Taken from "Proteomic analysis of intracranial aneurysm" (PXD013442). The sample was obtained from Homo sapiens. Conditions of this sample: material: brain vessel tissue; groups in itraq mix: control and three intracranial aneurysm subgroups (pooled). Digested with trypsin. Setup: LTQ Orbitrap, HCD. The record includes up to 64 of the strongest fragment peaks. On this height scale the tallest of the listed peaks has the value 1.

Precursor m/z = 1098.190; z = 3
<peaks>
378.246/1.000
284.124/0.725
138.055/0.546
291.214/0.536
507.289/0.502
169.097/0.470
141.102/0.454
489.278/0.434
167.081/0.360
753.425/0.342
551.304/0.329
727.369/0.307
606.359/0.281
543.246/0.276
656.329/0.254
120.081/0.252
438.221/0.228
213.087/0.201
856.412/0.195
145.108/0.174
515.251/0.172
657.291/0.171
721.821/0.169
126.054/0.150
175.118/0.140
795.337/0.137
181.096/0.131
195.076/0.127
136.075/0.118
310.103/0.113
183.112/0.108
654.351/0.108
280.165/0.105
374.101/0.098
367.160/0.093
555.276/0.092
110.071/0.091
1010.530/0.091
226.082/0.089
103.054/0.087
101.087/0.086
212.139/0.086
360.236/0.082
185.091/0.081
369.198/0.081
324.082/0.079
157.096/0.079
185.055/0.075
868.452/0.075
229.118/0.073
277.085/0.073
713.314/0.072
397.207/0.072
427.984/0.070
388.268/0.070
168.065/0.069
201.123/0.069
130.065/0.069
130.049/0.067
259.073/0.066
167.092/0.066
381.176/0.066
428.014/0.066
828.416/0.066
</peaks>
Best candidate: [iTRAQ4plex]-SHC[Propionamide]IAEVENDEM[Oxidation]PADLPSLAADFVESK[iTRAQ4plex]
ID confidence: good, 85%
Also possible: anything else, speculative, 15%
Modifications: an iTRAQ 4-plex tag on the N-terminus, propionamide on C3, oxidation on M12 and an iTRAQ 4-plex tag on K27
Elemental formula: C135[13C]6H222N34[15N]2O50S2
Calculated mass: 3291.5519 Da
Matched intensity: 69%
Backbone bonds with an ion: 15 of 26
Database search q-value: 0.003
Taxon: Homo sapiens
Annotation: 291.214: y1; 378.246: y2; 507.289: y3; 606.359: y4; 753.425: y5; 868.452: y6; 1010.530: y8; 654.351: y11^2+; 369.198: b2; 543.246: b3; 656.329: b4; 727.369: b5; 856.412: b6; 721.821: b11^2+; 795.337: b12^2+; 360.236: y2-18; 489.278: y3-18; 515.251: a3; 828.416: a6; 141.102: int. PA-28; 157.096: int. PS-28; 167.081: int. PS-18; 169.097: int. PA; 183.112: int. SL-18; 185.091: int. PS; 201.123: int. SL; 229.118: int. EV; 259.073: int. EM[Oxidation]-18; 277.085: int. EM[Oxidation]; 284.124: int. PAD; 397.207: int. PADL; 555.276: int. PSLAAD; 110.071: immonium H; 120.081: immonium F; 145.108: whole tag